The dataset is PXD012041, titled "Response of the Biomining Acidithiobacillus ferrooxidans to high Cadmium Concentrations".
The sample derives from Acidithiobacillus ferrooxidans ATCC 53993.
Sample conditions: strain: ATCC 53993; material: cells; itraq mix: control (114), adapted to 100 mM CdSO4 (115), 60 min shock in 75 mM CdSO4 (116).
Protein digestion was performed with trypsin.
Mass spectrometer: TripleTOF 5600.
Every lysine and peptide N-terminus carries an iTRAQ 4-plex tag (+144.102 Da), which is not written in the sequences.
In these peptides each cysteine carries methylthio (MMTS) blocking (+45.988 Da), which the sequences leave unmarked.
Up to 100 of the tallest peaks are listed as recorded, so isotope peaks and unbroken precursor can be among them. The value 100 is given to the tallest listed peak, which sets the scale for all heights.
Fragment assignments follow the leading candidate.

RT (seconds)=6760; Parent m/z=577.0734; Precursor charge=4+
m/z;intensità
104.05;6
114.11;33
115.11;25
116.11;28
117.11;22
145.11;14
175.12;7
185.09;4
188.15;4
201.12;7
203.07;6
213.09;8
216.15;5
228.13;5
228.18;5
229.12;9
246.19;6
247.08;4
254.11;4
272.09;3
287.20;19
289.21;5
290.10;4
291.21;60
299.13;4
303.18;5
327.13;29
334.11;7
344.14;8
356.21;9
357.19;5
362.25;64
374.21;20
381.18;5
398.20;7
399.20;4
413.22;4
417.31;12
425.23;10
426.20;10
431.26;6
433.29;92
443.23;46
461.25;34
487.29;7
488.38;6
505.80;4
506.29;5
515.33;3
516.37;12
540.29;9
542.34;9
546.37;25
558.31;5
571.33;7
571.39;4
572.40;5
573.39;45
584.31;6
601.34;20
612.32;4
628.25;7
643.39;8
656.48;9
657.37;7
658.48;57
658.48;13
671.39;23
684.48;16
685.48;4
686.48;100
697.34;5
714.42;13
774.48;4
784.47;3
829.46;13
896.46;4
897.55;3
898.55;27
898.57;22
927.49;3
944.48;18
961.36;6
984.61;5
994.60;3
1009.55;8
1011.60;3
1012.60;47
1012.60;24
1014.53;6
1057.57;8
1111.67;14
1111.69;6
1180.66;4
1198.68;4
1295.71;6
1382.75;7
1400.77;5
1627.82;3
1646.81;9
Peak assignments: 291.21 -> y1 +K; 362.25 -> y2 +A; 433.29 -> y3 +A; 546.37 -> y4 +L; 774.48 -> y6 +DL; 417.31 -> b1 +K; 516.37 -> b2 +V; 573.39 -> b3 +G; 287.20 -> b3^2+; 686.48 -> b4 +I; 898.55 -> b6 +PD; 1012.60 -> b7 +N; 1111.67 -> b8 +V; 657.37 -> b10^2+ +SD; 1400.77 -> b11 +S; 1646.81 -> b13 +MD; 994.60 -> b7-H2O; 1295.71 -> b10-H2O; 1382.75 -> b11-H2O; 488.38 -> a2; 658.48 -> a4; 984.61 -> a7; 203.07 -> SD internal; 290.10 -> SDS internal; 327.13 -> PDN internal; 334.11 -> DSM internal; 426.20 -> PDNV internal; 628.25 -> PDNVSD internal; 104.05 -> imm(M); 145.11 -> whole tag; 114.11 -> tag reporter; 115.11 -> tag reporter; 116.11 -> tag reporter; 117.11 -> tag reporter
Proposed peptides:
* KVGIPDNVSDSMDLLAAK (99%)
Share of listed intensity explained: 54%; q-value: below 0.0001
Probable co-eluting peptide: AASSPLLDDINLAGAR/3 at m/z 576.65, with 175.12 -> y1; 303.18 -> y3; 374.21 -> b3; 461.25 -> b4; 487.29 -> y5; 601.34 -> y6; 671.39 -> b6; 714.42 -> y7; 944.48 -> y9